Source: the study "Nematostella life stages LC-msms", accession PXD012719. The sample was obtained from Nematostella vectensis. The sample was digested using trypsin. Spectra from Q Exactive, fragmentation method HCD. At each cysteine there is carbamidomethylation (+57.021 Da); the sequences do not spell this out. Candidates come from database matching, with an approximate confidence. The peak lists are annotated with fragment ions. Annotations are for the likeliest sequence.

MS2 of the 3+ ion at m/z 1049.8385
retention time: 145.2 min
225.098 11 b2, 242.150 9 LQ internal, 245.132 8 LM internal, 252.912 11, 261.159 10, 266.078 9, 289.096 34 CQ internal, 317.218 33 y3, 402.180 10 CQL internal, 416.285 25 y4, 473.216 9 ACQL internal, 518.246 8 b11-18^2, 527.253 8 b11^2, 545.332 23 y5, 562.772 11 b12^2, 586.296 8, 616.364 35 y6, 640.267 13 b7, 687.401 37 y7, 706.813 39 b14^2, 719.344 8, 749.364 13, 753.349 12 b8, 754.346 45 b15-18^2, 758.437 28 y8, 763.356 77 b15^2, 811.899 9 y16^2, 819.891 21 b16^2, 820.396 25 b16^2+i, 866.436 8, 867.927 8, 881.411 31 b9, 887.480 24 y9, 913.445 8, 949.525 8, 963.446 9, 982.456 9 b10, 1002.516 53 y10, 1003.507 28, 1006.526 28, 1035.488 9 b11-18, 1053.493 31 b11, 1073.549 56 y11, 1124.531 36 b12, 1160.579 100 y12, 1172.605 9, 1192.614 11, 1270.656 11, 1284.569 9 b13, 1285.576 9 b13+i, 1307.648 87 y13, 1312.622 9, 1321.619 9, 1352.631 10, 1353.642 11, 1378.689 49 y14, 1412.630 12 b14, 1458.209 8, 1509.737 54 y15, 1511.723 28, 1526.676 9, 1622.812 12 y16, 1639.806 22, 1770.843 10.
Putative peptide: SHAGSAELQTAACQLLMAFSADEAAAEVIGK - secure
Modified residues: only the fixed ones
Bonds covered: 23 of 30
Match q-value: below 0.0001
Residues whose order the peaks leave open: S1-H2, A3-E7, I29-K31